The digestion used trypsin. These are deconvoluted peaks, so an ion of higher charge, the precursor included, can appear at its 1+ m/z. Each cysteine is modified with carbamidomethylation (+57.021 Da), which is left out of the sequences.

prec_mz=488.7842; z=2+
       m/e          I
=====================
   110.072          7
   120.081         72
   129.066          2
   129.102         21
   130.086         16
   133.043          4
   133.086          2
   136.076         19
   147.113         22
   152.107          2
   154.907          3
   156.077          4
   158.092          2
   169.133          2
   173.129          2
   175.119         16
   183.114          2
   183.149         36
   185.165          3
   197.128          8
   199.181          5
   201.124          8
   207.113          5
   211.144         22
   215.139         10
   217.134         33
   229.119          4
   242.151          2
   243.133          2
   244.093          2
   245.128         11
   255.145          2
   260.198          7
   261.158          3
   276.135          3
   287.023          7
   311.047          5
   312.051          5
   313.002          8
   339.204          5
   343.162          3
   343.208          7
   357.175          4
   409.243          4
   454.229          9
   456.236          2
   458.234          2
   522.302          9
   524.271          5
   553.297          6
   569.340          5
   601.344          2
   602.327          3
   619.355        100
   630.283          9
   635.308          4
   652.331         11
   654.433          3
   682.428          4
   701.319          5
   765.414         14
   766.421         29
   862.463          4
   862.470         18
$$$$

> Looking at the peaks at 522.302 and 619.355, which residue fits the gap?
The residue mass of proline (P) is 97.053, which matches the gap of 97.053.

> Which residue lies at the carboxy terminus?
R, arginine.

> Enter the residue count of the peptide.
A total of 8 residues.

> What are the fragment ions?
- y1+ +R, 175.119
- y4+ +SIF, 522.302
- y5+ +P, 619.355
- y6+ +F, 766.421
- b2+ +LP, 211.144
- y1-NH3+, 158.092
- y5-H2O+, 601.344
- y5-NH3+, 602.327
- a2+, 183.149
- internal-SI-CO, 173.129
- internal-SI-H2O, 183.114
- internal-SI, 201.124
- internal-PF-CO, 217.134
- internal-PF, 245.128
- internal-IF, 261.158
- immonium F, 120.081

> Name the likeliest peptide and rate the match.
LPFPSIFR
Estimated confidence: 95%
Other candidates: none found

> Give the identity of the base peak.
You are looking at y5+ at m/z 619.355, which corresponds to the last 5 residues (PSIFR), charge 1+.